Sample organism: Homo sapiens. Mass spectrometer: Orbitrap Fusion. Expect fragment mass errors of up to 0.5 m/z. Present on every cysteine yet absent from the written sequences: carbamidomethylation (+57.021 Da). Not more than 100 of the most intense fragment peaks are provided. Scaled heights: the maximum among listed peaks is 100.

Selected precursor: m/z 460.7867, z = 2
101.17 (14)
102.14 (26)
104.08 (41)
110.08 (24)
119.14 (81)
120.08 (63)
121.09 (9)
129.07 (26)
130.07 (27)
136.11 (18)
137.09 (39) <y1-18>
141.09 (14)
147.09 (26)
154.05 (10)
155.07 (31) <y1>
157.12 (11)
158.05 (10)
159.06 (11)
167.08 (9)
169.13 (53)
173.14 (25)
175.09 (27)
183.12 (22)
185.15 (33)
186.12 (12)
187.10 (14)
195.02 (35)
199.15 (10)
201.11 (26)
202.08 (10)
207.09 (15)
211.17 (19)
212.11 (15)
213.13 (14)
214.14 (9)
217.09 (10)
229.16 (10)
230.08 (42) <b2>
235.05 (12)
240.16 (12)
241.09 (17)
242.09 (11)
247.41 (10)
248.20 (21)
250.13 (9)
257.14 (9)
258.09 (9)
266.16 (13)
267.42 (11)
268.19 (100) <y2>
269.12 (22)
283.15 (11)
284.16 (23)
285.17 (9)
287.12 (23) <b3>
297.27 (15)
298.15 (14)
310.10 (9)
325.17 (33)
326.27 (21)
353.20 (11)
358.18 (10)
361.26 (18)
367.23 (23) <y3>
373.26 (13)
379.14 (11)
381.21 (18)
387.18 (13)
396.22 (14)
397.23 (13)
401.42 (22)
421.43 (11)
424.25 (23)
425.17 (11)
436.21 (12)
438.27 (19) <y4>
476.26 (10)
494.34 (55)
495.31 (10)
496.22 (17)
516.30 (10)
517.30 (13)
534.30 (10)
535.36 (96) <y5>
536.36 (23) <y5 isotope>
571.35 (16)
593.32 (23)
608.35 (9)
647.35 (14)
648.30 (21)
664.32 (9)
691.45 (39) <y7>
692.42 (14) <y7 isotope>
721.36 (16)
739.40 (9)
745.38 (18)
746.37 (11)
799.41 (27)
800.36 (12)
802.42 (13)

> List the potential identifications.
TQGVPAVLK(+8.01)
Estimated confidence: 99%

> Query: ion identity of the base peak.
Assignment for m/z 268.19: y2, i.e. the last 2 residues (LK), charge 1+.

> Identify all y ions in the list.
y1, y2, y3, y4, y5 and y7.